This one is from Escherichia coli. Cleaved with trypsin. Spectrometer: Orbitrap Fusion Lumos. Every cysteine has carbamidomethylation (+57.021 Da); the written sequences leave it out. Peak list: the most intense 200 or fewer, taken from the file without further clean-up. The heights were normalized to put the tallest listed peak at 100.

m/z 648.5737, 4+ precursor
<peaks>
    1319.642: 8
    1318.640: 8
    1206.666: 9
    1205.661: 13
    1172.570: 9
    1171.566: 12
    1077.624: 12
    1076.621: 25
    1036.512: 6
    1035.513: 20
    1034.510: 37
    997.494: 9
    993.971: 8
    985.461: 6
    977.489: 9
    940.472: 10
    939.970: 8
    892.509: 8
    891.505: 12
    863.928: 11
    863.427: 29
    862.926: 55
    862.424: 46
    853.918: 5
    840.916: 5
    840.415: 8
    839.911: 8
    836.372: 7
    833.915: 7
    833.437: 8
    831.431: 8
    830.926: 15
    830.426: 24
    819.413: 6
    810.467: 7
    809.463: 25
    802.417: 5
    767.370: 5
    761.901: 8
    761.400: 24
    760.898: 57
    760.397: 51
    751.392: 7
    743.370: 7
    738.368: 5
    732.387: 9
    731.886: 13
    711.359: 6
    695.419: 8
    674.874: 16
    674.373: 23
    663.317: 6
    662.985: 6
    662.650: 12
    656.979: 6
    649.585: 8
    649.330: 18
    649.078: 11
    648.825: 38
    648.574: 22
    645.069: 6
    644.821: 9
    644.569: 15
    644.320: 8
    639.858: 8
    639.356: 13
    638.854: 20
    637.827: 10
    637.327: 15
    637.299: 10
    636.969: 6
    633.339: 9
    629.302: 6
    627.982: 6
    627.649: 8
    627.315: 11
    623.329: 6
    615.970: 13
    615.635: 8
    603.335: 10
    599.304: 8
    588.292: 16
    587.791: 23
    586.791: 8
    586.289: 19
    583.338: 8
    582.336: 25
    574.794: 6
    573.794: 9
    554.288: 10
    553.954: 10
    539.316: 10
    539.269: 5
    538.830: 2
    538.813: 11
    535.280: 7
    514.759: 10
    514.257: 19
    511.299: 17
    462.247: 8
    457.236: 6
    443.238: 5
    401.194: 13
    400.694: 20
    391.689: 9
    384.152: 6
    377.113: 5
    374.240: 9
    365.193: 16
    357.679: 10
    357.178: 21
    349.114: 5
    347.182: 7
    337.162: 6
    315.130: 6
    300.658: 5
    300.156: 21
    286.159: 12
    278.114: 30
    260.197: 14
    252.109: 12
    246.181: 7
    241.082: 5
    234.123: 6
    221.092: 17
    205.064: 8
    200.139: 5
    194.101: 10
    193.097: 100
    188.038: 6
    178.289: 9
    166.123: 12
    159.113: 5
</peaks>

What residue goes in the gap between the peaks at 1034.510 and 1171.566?
The distance between the peaks is 137.056, which fits the residue mass of histidine (H), 137.059.

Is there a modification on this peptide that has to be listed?
No, none.

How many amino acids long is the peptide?
A total of 24 residues.

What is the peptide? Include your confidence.
HNLPHNSLNFVFHGGSGSTAQEIK [confident]

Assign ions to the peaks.
260.197 [y2], 833.437 [y8], 977.489 [y10], 1034.510 [y11], 1171.566 [y12], 586.289 [y12^2+], 1318.640 [y13], 839.911 [y16^2+], 939.970 [y18^2+], 252.109 [b2], 365.193 [b3], 462.247 [b4], 599.304 [b5], 300.156 [b5^2+], 357.178 [b6^2+], 400.694 [b7^2+], 457.236 [b8^2+], 514.257 [b9^2+], 587.791 [b10^2+], 637.327 [b11^2+], 286.159 [y5-NH3^2+], 347.182 [b3-H2O], 391.689 [b7-H2O^2+], 993.971 [b19-NH3^2+], 644.320 [prec-NH3^4+], 648.574 [prec^4+], 663.317 [internal PHNSLN], 300.658 [b5^2+ iso1], 357.679 [b6^2+ iso1], 401.194 [b7^2+ iso1], 514.759 [b9^2+ iso1], 586.791 [y12^2+ iso1], 588.292 [b10^2+ iso1], 637.827 [b11^2+ iso1], 644.569 [prec-NH3^4+ iso1], 644.821 [prec-NH3^4+ iso2], 645.069 [prec-NH3^4+ iso3], 648.825 [prec^4+ iso1], 649.078 [prec^4+ iso2], 649.330 [prec^4+ iso3], 840.415 [y16^2+ iso1], 840.916 [y16^2+ iso2], 940.472 [y18^2+ iso1], 1035.513 [y11 iso1], 1036.512 [y11 iso2], 1172.570 [y12 iso1], 1319.642 [y13 iso1]

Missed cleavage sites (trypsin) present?
It has none.

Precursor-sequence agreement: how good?
Compared with the calculated m/z (648.5742), the error amounts to -0.8 ppm.

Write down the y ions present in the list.
y2, y8, y10, y11, y12, y13, y16 and y18.

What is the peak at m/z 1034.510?
You are looking at y11 at m/z 1034.510, which corresponds to the last 11 residues (GGSGSTAQEIK), charge 1+.